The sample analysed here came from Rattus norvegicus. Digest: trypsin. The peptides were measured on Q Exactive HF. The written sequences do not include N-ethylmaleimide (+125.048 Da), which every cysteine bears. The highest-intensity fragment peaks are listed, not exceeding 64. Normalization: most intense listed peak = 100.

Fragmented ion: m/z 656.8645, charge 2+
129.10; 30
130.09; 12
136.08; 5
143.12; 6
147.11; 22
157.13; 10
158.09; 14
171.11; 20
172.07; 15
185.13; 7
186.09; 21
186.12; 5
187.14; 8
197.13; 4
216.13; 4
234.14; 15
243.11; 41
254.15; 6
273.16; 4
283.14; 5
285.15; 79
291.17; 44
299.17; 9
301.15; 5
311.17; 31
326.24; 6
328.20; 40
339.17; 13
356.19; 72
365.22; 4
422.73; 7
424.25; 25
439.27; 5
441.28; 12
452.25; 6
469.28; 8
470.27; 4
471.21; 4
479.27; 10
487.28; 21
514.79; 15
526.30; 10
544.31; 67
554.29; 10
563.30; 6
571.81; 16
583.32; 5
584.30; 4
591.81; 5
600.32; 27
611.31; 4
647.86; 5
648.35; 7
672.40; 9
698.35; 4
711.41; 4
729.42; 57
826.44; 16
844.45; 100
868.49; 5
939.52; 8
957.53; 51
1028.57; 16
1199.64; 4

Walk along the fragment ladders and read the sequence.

The uncharged mass of the precursor at m/z 656.8645 (2+) is 1311.714 Da.

Here is the y series, read from the C-terminus and starting from water plus a proton (19.018):
y1 147.11: +128.09 = K
y2 234.14: +87.03 = S
y3 291.17: +57.03 = G
y5 487.28: +196.11 = possibly P + V
y6 544.31: +57.03 = G
y7 672.40: +128.09 = K
y8 729.42: +57.02 = G
y9 844.45: +115.03 = D
y10 957.53: +113.08 = L/I
y11 1028.57: +71.04 = A
y13 1199.64: +171.07 = possibly G + N
How far from the last y ion to MH+? 113.08 = L/I

Reading the b ions from the N-terminus, with a proton (1.007) as the start:
b2 171.11: +170.10 = possibly A + V, or G + L/I
b3 285.15: +114.04 = N
b4 356.19: +71.04 = A
b5 469.28: +113.09 = L/I
b6 584.30: +115.02 = D
b? 826.44: +242.14 = possibly E + L/I, or K + N

Between the cleavages of b 171.11 and y 1199.64, by the precursor mass: 57.02 = G

Result: LGNALDGKG<196.11>GSK, incomplete where a mass is shown. Any L could be I.

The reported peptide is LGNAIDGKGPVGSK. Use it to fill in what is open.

PV weighs 196.121, for the gap of 196.11.
Peptide mass: 1311.715 Da (calculated).

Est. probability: 99%
Fragment annotation: y1-H2O (129.10); y1-NH3 (130.09); a2 (143.12); y1 (147.11); int AI-CO (157.13); int NA-CO (158.09); b2 (171.11); int GN (172.07); int AI (185.13); int NA (186.09); int GK (186.12); int PV (197.13); y2-H2O (216.13); y2 (234.14); int GNA (243.11); int GPV (254.15); y3-H2O (273.16); b3 (285.15); y3 (291.17); int NAI (299.17); int DGK (301.15); int GPVG (311.17); a4 (328.20); b4-NH3 (339.17); b4 (356.19); y8++ (365.22); y9++ (422.73); a5 (441.28); b5-NH3 (452.25); b5 (469.28); y10++ (479.27); y5 (487.28); y11++ (514.79); y6-H2O (526.30); y6 (544.31); y12-NH3++ (563.30); y12++ (571.81); b6 (584.30); y13-NH3++ (591.81); y13++ (600.32); p-H2O++ (647.86); p-NH3++ (648.35); y7 (672.40); y8-H2O (711.41); y8 (729.42); b9 (826.44); y9 (844.45); y10-H2O (939.52); y10 (957.53); y11 (1028.57); y13 (1199.64)